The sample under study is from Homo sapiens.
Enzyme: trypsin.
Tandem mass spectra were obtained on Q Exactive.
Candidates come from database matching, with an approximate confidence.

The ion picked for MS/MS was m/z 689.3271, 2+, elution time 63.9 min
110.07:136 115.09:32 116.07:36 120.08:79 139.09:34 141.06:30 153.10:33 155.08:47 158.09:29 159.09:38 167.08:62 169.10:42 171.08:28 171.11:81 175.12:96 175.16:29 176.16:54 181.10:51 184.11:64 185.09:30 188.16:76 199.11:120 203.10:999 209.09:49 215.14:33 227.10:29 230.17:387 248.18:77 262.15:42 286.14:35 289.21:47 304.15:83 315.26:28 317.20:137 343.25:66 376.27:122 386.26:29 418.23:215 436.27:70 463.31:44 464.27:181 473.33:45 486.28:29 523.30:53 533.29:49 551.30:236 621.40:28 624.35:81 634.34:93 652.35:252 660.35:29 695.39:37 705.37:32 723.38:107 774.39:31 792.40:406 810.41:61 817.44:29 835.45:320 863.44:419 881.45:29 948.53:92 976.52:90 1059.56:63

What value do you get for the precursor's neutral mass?
First m/z − 1.00728, then × 2: 1376.640 Da.

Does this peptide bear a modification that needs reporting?
Yes. The peptide carries the following: a TMT 6/10/11-plex tag on the N-terminus and phosphorylation on T9.

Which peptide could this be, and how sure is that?
[+229.1629]-SFSTASAIT[+79.9663]PS
Chance of being right: 95%

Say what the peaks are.
203.10 -> y2 | 863.44 -> b7-18 | 792.40 -> b6-18 | 230.17 -> cleaved tag | 652.35 -> b4 | 551.30 -> b3 | 464.27 -> b2 | 317.20 -> b1 | 723.38 -> b5 | 634.34 -> b4-18 | 976.52 -> b8-18 | 624.35 -> a4 | 120.08 -> F immonium | 436.27 -> a2 | 810.41 -> b6 | 523.30 -> a3 | 533.29 -> b3-18 | 289.21 -> a1 | 695.39 -> a5 | 286.14 -> y3-98 | 705.37 -> b5-18 | 185.09 -> y2-18 | 881.45 -> b7

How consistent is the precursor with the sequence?
The mass error is -2.3 ppm, as the calculated m/z is 689.3287.

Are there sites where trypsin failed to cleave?
No.

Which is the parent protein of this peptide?
Keratin, type II cytoskeletal 5 (KRT5, P13647), residues 16 to 26.

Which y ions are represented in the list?
y2.